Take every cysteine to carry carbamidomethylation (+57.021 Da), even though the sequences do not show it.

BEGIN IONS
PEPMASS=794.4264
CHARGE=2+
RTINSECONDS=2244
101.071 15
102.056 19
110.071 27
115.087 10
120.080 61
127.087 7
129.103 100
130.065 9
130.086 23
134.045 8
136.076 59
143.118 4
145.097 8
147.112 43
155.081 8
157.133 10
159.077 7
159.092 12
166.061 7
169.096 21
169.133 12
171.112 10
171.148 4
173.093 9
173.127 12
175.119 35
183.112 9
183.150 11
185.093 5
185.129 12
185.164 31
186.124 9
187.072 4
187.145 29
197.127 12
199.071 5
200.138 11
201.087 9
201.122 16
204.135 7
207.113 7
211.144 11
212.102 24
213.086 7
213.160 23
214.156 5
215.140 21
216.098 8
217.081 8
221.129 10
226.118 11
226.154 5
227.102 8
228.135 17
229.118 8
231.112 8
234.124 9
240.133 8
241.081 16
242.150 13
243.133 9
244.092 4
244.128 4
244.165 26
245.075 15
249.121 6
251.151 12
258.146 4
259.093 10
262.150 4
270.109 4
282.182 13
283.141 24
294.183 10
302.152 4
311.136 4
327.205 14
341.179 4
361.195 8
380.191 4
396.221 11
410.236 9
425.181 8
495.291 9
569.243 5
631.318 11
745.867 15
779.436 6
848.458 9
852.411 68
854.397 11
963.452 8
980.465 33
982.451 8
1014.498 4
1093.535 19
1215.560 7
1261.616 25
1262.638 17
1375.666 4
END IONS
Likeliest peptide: VINPAIQPSVFCSR
Estimated probability: 0.90
Modified residues: only the fixed ones
Molecular formula: C70H114N20O20S
Theoretical neutral mass: 1586.8239 Da
Precursor error: +9.0 ppm
Bonds covered: 8 of 13
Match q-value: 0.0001
Observed mass: 1586.838 Da
Residues whose order the peaks leave open: V1-I2, P4-A5, P8-V10, F11-C12
What each peak is:
y1 +R	175.119
y2 +S	262.150
y4 +FC	569.243
y7 +PSV	852.411
y8 +Q	980.465
y9 +I	1093.535
y11 +PA	1261.616
y11++	631.318
y12 +N	1375.666
b2 +VI	213.160
b3 +N	327.205
b5 +PA	495.291
y8-NH3	963.452
a2	185.164
PAI internal	282.182
NPA internal	283.141
INPA internal	396.221
PAIQ internal	410.236
imm(Q)	101.071
imm(F)	120.080

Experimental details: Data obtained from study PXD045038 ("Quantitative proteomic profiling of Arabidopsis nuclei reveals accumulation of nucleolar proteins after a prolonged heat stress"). Organism of origin: Arabidopsis thaliana. The study asks how heat stress changes the nuclear proteome of Arabidopsis seedlings. Nuclei were isolated from 15-day-old Col-0 seedlings at 22 °C, after 37 °C for 4 h or 24 h, and after 24 h recovery at 22 °C, with three biological replicates each, and analysed by label-free quantification. Sample conditions: strain: Col-0; material: seedling nuclei; time: 15-day-old seedlings; medium: MS medium with 1% sucrose; extract: nuclear protein extract. enzyme=trypsin. The experiment used Q Exactive Plus as its mass spectrometer.